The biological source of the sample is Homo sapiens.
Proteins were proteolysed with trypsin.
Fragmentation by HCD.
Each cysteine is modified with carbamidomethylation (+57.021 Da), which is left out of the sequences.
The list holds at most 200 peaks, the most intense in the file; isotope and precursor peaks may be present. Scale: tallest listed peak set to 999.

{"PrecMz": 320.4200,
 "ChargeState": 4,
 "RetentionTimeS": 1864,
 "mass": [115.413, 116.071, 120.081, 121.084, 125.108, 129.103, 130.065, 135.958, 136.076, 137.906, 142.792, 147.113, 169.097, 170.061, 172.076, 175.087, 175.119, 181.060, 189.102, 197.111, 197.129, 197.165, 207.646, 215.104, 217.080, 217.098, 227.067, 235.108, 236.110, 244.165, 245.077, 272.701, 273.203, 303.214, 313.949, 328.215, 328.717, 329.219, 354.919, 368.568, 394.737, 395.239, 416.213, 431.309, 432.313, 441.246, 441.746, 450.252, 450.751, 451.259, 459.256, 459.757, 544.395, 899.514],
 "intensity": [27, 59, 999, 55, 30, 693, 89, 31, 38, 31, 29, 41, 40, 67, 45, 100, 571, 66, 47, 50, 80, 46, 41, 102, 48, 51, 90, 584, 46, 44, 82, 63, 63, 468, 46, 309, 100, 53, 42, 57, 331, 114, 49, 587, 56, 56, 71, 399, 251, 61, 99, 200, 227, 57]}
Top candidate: VDFEDEIKKR - very likely
Modified residues: none | Chemical formula: C56H91N15O19 | Monoisotopic mass: 1277.6616 Da | Intensity explained: 62% | Bonds covered: 7 of 9 | Protein: WD repeat-containing protein 48 (WDR48, Q8TAF3) | Neutral mass: 1277.651 Da | Residues the ladder does not order: V1-D2, D5-E6
Matched peaks: imm(F) 120.081, imm(F) 13C 121.084, y1 175.119, y3-NH3++ 207.646, b2 215.104, internal-ED-CO 217.080, internal-ED-H2O 227.067, internal-ED 245.077, y4++ 272.701, y2 303.214, y5-H2O++ 328.215, y5-H2O++ 13C 328.717, y5-H2O++ 13C2 329.219, y6++ 394.737, y6++ 13C 395.239, y3 431.309, y3 13C 432.313, y7-H2O++ 450.252, y7-H2O++ 13C 450.751, y7++ 459.256, y4 544.395